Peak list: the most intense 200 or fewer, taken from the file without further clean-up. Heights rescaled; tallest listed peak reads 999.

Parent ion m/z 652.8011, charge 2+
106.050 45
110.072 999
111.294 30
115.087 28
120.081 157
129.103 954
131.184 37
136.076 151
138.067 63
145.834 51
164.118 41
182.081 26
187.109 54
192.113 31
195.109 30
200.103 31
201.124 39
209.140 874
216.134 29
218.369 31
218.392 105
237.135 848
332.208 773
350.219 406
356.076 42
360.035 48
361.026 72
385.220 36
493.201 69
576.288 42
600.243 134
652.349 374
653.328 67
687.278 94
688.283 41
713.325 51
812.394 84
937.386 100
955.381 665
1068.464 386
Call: HVIPYSDHSSY
Conf.: 90%
Could also be: -
Calculated mass: 1303.5833 Da
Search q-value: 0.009
Protein: 5' exonuclease Apollo (DCLRE1B, Q9H816)
Location: 269-279
Measured neutral mass: 1303.588 Da
Residues whose order the peaks leave open: H1-V2, P4-D7, H8-S10
Annotation: 110.072 (immonium H) | 136.076 (immonium Y) | 182.081 (y1) | 209.140 (a2) | 237.135 (b2) | 332.208 (b3-H2O) | 350.219 (b3) | 493.201 (y4) | 600.243 (int(PYSDH)) | 687.278 (int(PYSDHS)) | 688.283 (int(PYSDHS) 13C) | 812.394 (b7) | 955.381 (y8) | 1068.464 (y9)

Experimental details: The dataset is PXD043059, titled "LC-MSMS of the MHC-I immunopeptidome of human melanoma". The sample was prepared from Homo sapiens. Data were acquired on peptides that had not been treated with a protease. Measured on orbitrap.